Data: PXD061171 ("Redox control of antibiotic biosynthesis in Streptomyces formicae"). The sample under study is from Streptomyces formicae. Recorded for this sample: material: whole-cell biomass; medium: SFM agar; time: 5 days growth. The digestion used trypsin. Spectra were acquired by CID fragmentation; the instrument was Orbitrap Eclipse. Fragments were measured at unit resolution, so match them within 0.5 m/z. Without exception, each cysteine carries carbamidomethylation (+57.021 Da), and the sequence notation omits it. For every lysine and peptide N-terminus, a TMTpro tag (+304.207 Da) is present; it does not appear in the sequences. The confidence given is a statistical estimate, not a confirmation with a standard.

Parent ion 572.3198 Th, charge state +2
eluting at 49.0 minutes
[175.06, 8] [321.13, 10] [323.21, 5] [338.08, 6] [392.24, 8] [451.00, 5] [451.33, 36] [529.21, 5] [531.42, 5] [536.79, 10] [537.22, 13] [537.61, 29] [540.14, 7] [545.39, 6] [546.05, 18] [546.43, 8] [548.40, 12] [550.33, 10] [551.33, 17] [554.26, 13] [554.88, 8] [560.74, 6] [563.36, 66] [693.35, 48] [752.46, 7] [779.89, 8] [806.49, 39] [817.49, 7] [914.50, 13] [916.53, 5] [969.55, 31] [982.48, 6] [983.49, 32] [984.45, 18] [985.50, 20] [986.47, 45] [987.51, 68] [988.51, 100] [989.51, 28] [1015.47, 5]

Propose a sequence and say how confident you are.
SATELYR
Estimated probability: 0.95
Other contenders: none

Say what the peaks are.
175.06 (y1) | 321.13 (y2-NH3) | 338.08 (y2) | 392.24 (b1) | 451.33 (y3) | 546.43 (b3-H2O) | 563.36 (precursor-H2O 2+) | 693.35 (b4) | 752.46 (y6) | 806.49 (b5) | 969.55 (b6)

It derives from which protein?
MFS transporter (J4032_35115, A0ABY3WTN9), residues 108 to 114; the same sequence is also encoded elsewhere (other genes: 1).

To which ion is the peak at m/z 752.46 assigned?
m/z 752.46: y6, the last 6 residues (ATELYR), charge 1+.

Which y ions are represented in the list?
y1, y2, y3 and y6.